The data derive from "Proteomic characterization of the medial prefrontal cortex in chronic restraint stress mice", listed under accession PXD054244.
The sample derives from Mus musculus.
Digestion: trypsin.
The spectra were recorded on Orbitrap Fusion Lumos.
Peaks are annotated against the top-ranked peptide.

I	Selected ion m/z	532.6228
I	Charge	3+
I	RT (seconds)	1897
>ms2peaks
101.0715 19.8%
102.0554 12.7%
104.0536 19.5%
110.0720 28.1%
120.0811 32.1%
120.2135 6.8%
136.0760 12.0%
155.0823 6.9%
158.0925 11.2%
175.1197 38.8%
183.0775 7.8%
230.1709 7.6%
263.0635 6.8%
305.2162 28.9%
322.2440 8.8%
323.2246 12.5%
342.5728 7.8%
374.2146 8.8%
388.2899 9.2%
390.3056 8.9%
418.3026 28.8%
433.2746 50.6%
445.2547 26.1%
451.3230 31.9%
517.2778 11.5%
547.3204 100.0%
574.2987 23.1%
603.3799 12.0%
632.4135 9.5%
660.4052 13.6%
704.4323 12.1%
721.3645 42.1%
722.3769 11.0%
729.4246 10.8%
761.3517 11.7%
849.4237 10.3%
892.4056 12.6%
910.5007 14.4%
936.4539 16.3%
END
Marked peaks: {"imm Q": 101.0715, "imm E": 102.0554, "imm F": 120.0811, "y1-NH3": 158.0925, "y1": 175.1197, "whole tag": 305.2162, "y3": 374.2146, "b1": 433.2746, "y4": 445.2547, "b2": 547.3204, "y5": 574.2987, "a3": 632.4135, "b3": 660.4052, "y6": 721.3645, "b4-H2O": 729.4246, "y7": 849.4237, "y8": 936.4539}
Candidate peptides:
  [TMTpro]-QNLSQFEAQAR 0.99
Modifications: a TMTpro tag on the N-terminus; Theoretical neutral mass: 1594.8388 Da; Precursor error: +4.9 ppm; Bonds covered: 9 of 10; Species: Mus musculus; Residues whose order the peaks leave open: Q9-A10